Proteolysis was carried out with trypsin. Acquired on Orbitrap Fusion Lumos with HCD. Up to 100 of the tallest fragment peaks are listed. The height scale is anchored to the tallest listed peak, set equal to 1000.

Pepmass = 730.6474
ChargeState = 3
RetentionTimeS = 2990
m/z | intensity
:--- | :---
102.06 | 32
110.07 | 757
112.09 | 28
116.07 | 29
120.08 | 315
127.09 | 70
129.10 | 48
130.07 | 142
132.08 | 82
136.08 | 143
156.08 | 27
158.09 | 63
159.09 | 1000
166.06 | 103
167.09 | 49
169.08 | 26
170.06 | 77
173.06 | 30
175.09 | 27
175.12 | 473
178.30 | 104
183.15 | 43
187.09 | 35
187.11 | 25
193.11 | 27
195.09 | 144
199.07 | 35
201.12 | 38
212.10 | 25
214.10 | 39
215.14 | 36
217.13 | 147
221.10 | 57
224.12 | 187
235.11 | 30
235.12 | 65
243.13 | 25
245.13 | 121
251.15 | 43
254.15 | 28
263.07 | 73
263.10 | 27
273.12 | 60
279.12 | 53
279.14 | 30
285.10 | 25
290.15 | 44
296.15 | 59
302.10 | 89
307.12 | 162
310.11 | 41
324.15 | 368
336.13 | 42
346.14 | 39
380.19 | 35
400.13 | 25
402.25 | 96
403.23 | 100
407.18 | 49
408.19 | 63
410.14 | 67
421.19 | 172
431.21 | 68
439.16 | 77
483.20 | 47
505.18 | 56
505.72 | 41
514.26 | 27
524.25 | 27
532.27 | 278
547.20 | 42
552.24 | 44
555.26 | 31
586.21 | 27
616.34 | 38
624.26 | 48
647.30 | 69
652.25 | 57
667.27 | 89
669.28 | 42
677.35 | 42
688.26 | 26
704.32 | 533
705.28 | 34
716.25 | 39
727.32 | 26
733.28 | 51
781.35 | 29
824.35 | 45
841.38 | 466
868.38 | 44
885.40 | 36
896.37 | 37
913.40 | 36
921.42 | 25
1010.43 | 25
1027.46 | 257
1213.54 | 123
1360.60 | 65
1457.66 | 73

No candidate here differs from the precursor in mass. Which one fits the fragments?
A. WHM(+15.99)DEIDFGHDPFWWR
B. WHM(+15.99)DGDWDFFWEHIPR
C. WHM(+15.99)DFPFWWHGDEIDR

C
b and y ions that find a matching peak: 3 for A, 3 for B and 15 for C.

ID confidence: near certain
Ions assigned:
175.12,y1
290.15,y2
403.23,y3
532.27,y4
647.30,y5
704.32,y6
841.38,y7
421.19,y7^2
1027.46,y8
1213.54,y9
1360.60,y10
1457.66,y11
324.15,b2
586.21,b4
733.28,b5
158.09,y1-NH3
273.12,y2-NH3
514.26,y4-H2O
824.35,y7-NH3
1010.43,y8-NH3
505.72,y8-NH3^2
407.18,b3-CH4SO
669.28,b5-CH4SO
913.40,b7-CH4SO
296.15,a2
705.28,a5
167.09,internal HG-CO
173.06,internal GD
195.09,internal HG
215.14,internal EI-CO
217.13,internal FP-CO
235.11,internal DF-CO
243.13,internal EI
245.13,internal FP
263.07,internal M(+15.99)D
263.10,internal DF
285.10,internal HM(+15.99)
302.10,internal GDE
310.11,internal HGD
400.13,internal HM(+15.99)D
410.14,internal M(+15.99)DF
431.21,internal PFW
439.16,internal HGDE
547.20,internal HM(+15.99)DF
102.06,E immonium
110.07,H immonium
112.09,R-NH3 immonium
120.08,F immonium
159.09,W immonium